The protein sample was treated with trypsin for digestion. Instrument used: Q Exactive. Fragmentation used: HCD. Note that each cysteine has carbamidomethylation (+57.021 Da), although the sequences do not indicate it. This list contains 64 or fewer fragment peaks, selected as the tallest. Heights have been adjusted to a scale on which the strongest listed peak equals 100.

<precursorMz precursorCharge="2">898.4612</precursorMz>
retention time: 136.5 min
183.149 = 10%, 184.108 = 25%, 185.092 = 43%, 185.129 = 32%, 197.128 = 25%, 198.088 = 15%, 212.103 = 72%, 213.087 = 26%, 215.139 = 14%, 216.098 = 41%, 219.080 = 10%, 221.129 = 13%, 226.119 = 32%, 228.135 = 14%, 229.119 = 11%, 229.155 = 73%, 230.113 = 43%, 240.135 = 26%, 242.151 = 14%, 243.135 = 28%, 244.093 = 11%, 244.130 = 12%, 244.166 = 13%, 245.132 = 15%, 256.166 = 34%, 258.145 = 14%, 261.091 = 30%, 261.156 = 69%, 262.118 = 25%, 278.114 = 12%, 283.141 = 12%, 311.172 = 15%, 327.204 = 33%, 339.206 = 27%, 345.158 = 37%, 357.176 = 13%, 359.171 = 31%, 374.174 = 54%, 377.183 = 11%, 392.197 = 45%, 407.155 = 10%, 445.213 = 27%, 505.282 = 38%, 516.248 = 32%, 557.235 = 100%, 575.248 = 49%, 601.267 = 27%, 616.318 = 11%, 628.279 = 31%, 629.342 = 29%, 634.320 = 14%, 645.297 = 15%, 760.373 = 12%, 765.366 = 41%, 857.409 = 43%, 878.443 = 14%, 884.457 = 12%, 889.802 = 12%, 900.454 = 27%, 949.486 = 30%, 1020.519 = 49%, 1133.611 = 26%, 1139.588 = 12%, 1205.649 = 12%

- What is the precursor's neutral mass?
  Applying (m/z − 1.00728) × 2 yields 1794.908 Da.

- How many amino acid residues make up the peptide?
  16 residues in total.

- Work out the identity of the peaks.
  261.156 y2 +NK, 392.197 y3 +M, 505.282 y4 +L, 634.320 y5 +E, 765.366 y6 +M, 878.443 y7 +I, 949.486 y8 +A, 1020.519 y9 +A, 1133.611 y10 +I, 230.113 b2 +QT, 377.183 b3 +F, 244.130 y2-NH3, 616.318 y5-H2O, 212.103 b2-H2O, 213.087 b2-NH3, 359.171 b3-H2O, 575.248 b5-NH3, 645.297 b6-H2O, 900.454 b9-H2O, 256.166 int. AIA, 327.204 int. AIAA, 374.174 int. IME, 445.213 int. AIME

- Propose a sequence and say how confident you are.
  QTFNTAIAAIMELMNK - firm, 99%